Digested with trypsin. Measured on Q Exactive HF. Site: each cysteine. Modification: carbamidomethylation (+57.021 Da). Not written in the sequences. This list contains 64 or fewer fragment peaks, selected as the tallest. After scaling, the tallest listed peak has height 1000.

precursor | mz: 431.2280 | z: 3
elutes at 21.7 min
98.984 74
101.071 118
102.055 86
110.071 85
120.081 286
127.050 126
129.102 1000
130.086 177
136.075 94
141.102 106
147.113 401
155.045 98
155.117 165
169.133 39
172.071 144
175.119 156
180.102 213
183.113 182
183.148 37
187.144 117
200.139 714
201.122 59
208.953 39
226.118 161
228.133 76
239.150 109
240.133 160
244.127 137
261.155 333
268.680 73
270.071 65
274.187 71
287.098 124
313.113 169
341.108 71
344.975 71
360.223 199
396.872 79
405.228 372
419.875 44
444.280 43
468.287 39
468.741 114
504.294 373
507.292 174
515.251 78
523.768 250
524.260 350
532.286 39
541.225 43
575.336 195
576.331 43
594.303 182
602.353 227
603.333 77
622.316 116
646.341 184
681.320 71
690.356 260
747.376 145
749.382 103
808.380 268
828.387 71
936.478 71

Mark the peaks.
imm(Q) 101.07, imm(E) 102.06, imm(F) 120.08, y1-H2O 129.10, y1-NH3 130.09, y1 147.11, a2 200.14, b2 228.13, y2-NH3 244.13, y2 261.16, y3 360.22, y8^2+ 468.74, y4 507.29, y9-H2O^2+ 523.77, y9-NH3^2+ 524.26, y5 622.32, y7 808.38, y8 936.48

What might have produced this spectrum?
{"NIQKGEDFVNK": "99%"}

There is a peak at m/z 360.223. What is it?
At m/z 360.223 the ion is y3, which denotes the last 3 residues (VNK), charge 1+.

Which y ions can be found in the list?
y1, y2, y3, y4, y5, y7 and y8.

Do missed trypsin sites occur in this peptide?
The peptide has 1, after K4.